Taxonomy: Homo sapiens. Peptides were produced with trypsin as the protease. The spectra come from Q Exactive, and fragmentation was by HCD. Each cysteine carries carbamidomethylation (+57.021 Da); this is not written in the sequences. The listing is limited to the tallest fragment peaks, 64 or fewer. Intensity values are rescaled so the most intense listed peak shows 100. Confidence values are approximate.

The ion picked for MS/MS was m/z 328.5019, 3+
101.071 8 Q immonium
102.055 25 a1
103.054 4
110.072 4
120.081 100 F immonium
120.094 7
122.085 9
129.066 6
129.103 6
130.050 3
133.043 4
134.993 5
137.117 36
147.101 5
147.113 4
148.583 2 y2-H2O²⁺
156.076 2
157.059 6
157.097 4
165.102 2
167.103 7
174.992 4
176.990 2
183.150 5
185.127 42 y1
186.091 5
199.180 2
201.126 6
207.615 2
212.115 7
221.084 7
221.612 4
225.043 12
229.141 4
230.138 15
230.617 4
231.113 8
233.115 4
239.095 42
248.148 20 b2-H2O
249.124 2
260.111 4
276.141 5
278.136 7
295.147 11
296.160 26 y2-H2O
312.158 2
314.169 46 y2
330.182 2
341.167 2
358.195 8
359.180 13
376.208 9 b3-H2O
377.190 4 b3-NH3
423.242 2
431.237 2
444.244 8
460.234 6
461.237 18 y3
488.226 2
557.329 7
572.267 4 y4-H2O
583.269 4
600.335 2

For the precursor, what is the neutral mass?
With 1.00728 as the proton mass, (m/z − 1.00728) × 3 = 982.484 Da.

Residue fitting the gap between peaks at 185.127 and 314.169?
Gap 129.042: glutamate (E), residue mass 129.043.

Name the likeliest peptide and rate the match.
* EK(+8)QEFER(+10) 90%

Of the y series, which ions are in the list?
y1, y2 and y3.

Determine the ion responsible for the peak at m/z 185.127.
The m/z 185.127 peak is y1, meaning the last residue (R), charge 1+.

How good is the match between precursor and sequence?
Referenced to the computed m/z of 328.5019, the error is 0.0 ppm.